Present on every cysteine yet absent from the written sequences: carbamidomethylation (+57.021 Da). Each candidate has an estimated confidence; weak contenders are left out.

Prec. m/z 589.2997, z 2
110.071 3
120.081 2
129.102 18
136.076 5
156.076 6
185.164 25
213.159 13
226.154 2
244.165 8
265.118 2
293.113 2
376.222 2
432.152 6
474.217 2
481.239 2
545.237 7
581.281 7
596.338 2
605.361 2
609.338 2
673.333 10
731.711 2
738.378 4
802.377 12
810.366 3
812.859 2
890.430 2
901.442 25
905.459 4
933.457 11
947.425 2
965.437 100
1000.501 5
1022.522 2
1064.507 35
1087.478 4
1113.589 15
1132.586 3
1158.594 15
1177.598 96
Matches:
1) IVYEKIM[+15.9949]EH, probability 99%
PTMs: oxidation on M7
Chemical formula: C53H84N12O16S
Monoisotopic mass: 1176.5849 Da
Mass error: -0.0 ppm
Share of listed intensity explained: 58%
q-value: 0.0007
Observed mass: 1176.585 Da
Assignments:
- y1, 156.076
- y3, 432.152
- y4, 545.237
- y5, 673.333
- y6, 802.377
- y7, 965.437
- y8, 1064.507
- b2, 213.159
- b3, 376.222
- b8, 1022.522
- y4-CH4SO, 481.239
- y5-CH4SO, 609.338
- y6-CH4SO, 738.378
- y7-CH4SO, 901.442
- y7-H2O, 947.425
- y7-H2O²⁺, 474.217
- y8-CH4SO, 1000.501
- a2, 185.164
- internal-YE-CO, 265.118
- internal-YE, 293.113
- immonium H, 110.071
- immonium Y, 136.076

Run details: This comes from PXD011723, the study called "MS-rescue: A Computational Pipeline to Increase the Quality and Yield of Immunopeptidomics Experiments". The sample under study is from Homo sapiens. Take into account that no protease digestion was applied to these peptides. Which instrument? Orbitrap Fusion Lumos.